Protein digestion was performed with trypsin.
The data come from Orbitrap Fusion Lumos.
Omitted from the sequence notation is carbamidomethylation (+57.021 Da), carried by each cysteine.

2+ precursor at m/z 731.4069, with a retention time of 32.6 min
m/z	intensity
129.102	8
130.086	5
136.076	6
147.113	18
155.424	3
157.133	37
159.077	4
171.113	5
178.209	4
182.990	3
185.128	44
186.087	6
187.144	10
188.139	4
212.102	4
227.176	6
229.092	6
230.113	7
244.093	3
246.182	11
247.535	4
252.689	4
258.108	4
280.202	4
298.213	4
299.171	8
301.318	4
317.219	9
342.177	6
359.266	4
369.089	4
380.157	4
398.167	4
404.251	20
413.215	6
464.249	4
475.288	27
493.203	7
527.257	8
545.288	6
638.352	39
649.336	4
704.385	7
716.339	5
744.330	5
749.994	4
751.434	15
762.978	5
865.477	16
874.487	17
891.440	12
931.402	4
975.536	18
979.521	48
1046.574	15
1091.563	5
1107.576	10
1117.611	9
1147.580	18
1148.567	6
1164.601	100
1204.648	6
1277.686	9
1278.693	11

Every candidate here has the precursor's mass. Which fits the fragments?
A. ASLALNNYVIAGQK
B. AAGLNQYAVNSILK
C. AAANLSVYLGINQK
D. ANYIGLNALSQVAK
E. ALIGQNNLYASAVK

ALIGQNNLYASAVK (E). b and y ions with a match: 2 for A, 1 for B, 1 for C, 3 for D and 14 for E.

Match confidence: 99%
Explained peaks: 1164.601 = y11, 979.521 = y9, 185.128 = b2, 638.352 = y6, 157.133 = a2, 475.288 = y5, 404.251 = y4, 147.113 = y1, 1147.580 = y11-NH3, 865.477 = y8, 751.434 = y7, 246.182 = y2, 1278.693 = y12 isotope, 1107.576 = y10, 1277.686 = y12, 317.219 = y3, 299.171 = internal IGQ, 129.102 = y1-H2O, 230.113 = internal ASA, 413.215 = internal IGQN, 342.177 = internal NNL, 136.076 = Y immonium, 227.176 = internal LI, 229.092 = internal NN, 545.288 = y10-H2O++, 186.087 = internal GQ, 130.086 = y1-NH3, 171.113 = internal IG, 159.077 = internal AS, 298.213 = b3, 280.202 = b3-H2O, 212.102 = internal ASA-H2O
Likely co-fragmented peptide: AGESAATGITEDLVK (2+, m/z 731.37): 258.108 = b3, 359.266 = y3, 704.385 = y6, 874.487 = y8, 975.536 = y9, 1046.574 = y10, 1117.611 = y11, 1204.648 = y12